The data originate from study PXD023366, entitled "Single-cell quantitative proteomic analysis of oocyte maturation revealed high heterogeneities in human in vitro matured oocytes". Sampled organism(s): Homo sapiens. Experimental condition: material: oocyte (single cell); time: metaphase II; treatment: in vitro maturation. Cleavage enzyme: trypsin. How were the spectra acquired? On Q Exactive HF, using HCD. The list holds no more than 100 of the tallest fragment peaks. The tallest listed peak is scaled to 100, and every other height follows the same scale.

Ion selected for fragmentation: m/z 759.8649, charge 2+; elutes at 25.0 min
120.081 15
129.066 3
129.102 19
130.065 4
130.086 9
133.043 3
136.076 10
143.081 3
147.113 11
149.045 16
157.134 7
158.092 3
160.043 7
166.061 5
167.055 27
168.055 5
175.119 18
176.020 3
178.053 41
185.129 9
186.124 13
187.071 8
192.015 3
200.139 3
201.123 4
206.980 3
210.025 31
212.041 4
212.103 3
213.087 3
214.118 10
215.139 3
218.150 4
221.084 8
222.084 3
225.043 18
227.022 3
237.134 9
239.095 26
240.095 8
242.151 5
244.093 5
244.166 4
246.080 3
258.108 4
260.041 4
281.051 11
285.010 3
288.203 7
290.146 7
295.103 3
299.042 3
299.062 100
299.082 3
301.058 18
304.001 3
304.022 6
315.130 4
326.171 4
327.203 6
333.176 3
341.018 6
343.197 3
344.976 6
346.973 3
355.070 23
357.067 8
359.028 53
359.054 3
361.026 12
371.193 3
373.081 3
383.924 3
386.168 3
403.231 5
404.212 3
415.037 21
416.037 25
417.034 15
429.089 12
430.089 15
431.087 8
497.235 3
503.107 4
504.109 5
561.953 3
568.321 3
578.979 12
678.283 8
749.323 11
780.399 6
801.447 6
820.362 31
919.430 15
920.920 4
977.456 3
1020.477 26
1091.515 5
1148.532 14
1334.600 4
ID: LAGEGATVAAC[Carbamidomethyl]DLDR - 99%
Mods: carbamidomethylation on C11 | Formula: C61H103N19O24S | Calculated mass: 1517.7144 Da | Intensity explained: 18% | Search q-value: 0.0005 | Protein match: (3R)-3-hydroxyacyl-CoA dehydrogenase (HSD17B8, Q92506) | Location: 31-45 | Taxon: Homo sapiens | Precursor neutral mass: 1517.715 Da | Stretches of unproven order: L1-A2, C11-D12
Peaks accounted for: 820.362 -> y7, 1020.477 -> y9, 175.119 -> y1, 919.430 -> y8, 1148.532 -> y11, 749.323 -> y6, 185.129 -> b2, 678.283 -> y5, 290.146 -> y2, 157.134 -> a2, 403.231 -> y3, 1091.515 -> y10, 242.151 -> b3, 1334.600 -> y13, 371.193 -> b4, 343.197 -> a4, 158.092 -> y1-NH3, 133.043 -> C(cam) immonium